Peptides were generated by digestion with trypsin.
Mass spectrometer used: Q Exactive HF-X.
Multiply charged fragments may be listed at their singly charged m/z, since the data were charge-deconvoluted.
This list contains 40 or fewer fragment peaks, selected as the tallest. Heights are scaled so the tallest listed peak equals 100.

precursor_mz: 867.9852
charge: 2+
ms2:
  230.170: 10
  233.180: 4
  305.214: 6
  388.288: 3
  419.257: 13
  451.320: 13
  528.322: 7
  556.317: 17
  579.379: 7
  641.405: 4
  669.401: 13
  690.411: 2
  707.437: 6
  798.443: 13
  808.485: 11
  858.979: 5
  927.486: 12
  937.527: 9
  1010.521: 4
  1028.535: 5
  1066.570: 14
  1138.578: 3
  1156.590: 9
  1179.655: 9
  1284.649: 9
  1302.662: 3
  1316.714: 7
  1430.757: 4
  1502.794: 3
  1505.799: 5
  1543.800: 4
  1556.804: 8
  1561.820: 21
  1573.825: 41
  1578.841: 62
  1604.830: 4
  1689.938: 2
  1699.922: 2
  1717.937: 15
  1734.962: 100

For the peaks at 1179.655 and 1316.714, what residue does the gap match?
That is a gap of 137.059, so it matches histidine (H) (residue mass 137.059).

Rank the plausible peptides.
[+304.2071]-NHLEETQQK[+304.2071] (99%)

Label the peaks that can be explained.
y1 at 451.320; y2 at 579.379; y3 at 707.437; y4 at 808.485; y5 at 937.527; y6 at 1066.570; y7 at 1179.655; y8 at 1316.714; b1 at 419.257; b2 at 556.317; b3 at 669.401; b4 at 798.443; b5 at 927.486; b6 at 1028.535; b7 at 1156.590; b8 at 1284.649; y3-NH3 at 690.411; b6-H2O at 1010.521; b7-H2O at 1138.578; a2 at 528.322; a3 at 641.405; p-H2O^2 at 858.979; p at 1734.962; whole tag at 305.214

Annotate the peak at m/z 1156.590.
At m/z 1156.590: b7, corresponding to the first 7 residues (NHLEETQ), charge 1+.

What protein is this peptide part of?
Laminin subunit alpha-5 (LOC103055002, A0A9F2R8Z5), residues 753 to 761.